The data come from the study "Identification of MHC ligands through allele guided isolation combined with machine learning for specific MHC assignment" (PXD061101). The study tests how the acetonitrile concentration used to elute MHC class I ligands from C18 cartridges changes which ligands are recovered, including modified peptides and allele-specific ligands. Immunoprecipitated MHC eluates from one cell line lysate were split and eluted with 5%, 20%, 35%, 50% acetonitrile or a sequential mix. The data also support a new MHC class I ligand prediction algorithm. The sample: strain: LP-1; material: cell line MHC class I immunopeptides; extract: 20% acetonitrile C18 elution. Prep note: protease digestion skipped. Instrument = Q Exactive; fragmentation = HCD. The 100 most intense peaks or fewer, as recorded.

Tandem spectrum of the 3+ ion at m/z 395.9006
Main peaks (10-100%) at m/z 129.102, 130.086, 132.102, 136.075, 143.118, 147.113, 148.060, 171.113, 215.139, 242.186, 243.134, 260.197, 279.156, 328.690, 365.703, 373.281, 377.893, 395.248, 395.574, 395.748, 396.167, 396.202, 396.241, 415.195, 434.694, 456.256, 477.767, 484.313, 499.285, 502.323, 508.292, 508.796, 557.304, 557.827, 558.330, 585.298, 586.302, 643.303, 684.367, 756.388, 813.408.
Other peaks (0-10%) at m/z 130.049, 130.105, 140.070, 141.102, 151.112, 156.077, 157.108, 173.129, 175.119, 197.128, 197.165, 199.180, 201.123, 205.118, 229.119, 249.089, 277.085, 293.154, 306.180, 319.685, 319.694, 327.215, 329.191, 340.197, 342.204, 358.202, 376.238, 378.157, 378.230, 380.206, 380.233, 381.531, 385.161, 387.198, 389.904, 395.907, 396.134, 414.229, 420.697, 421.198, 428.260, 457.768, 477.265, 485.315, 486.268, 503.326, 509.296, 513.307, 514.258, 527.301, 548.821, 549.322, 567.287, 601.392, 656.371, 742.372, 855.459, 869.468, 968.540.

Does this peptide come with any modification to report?
No, none.

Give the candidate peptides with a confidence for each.
AVREEVEILK [0.99]

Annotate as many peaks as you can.
147.113 → y1
260.197 → y2
373.281 → y3
502.323 → y4
601.392 → y5
508.292 → y8++
557.827 → y9++
171.113 → b2
327.215 → b3
456.256 → b4
585.298 → b5
293.154 → b5++
684.367 → b6
813.408 → b7
129.102 → y1-H2O
130.086 → y1-NH3
242.186 → y2-H2O
484.313 → y4-H2O
499.285 → y8-H2O++
548.821 → y9-H2O++
567.287 → b5-H2O
143.118 → a2
428.260 → a4
557.304 → a5
656.371 → a6
201.123 → internal-EV-CO
215.139 → internal-EI-CO
229.119 → internal-EV
243.134 → internal-EI
342.204 → internal-VEI
415.195 → internal-REE
514.258 → internal-VREE
130.105 → y1-H2O 13C
485.315 → y4-H2O 13C
503.326 → y4 13C
508.796 → y8++ 13C
509.296 → y8++ 13C2
549.322 → y9-H2O++ 13C
558.330 → y9++ 13C
586.302 → b5 13C

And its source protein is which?
TSC22 domain family protein 3 (TSC22D3, Q99576), residues 68 to 77.

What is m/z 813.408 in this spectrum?
The peak at m/z 813.408 is the ion b7, which here means the first 7 residues (AVREEVE), charge 1+.